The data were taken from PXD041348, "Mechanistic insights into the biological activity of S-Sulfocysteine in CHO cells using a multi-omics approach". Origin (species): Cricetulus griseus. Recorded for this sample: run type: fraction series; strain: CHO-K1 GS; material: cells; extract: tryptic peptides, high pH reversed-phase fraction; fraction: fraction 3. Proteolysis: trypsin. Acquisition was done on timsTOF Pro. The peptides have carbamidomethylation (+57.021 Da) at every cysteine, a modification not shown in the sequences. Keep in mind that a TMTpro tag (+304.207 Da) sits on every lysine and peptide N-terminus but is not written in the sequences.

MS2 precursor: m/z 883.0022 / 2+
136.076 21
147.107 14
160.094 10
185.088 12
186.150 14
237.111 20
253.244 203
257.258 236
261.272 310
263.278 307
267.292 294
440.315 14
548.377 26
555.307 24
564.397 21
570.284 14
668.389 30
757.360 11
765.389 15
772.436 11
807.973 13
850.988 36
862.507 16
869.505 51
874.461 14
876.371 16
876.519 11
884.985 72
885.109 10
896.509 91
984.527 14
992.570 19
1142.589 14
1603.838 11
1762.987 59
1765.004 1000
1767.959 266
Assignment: YSLLDPSYAK
Chance of being right: 80%
Precursor neutral mass: 1763.990 Da
Ion assignments:
136.076 → imm Y
555.307 → b2
668.389 → b3
869.505 → y5
896.509 → b5
984.527 → y6
1765.004 → precursor